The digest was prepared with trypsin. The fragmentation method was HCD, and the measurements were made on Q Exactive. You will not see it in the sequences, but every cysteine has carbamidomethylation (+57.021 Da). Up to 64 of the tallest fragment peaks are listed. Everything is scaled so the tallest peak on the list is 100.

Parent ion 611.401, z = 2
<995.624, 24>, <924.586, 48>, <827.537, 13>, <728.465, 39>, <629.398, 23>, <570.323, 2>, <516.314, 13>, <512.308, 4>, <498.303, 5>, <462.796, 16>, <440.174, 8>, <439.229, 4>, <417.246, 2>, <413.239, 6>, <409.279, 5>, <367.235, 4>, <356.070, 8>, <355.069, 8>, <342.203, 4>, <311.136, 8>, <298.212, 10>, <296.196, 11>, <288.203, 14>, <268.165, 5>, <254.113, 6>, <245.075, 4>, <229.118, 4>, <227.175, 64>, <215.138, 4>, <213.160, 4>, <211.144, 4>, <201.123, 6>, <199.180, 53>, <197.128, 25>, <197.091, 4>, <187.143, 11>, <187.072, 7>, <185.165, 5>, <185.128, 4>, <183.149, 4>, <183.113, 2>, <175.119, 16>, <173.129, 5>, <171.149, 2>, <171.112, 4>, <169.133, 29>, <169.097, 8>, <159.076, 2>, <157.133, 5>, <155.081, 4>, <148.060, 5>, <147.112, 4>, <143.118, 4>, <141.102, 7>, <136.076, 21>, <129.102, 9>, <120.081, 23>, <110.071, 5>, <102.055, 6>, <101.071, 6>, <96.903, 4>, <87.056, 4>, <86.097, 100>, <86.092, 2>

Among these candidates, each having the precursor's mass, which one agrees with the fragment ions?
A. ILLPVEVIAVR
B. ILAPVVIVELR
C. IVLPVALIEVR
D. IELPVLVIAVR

B; ILAPVVIVELR. How many b and y ions does each candidate match? 3 for A, 12 for B, 4 for C and 1 for D.

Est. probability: 0.99
Matched peaks: 86.097 = imm(L/I), 227.175 = b2+, 199.180 = a2+, 924.586 = y8+, 728.465 = y6+, 169.133 = PV-CO internal, 197.128 = PV internal, 995.624 = y9+, 629.398 = y5+, 175.119 = y1+, 462.796 = y8++, 288.203 = y2+, 516.314 = y4+, 827.537 = y7+, 296.196 = PVV internal, 298.212 = b3+, 169.097 = AP internal, 141.102 = AP-CO internal, 102.055 = imm(E), 201.123 = VE-CO internal, 185.165 = VI-CO internal, 409.279 = PVVI internal, 268.165 = APV internal, 498.303 = y4-H2O+, 157.133 = LA-CO internal, 342.203 = IVE internal, 367.235 = APVV internal, 185.128 = LA internal, 229.118 = VE internal, 213.160 = VI internal, 417.246 = y3+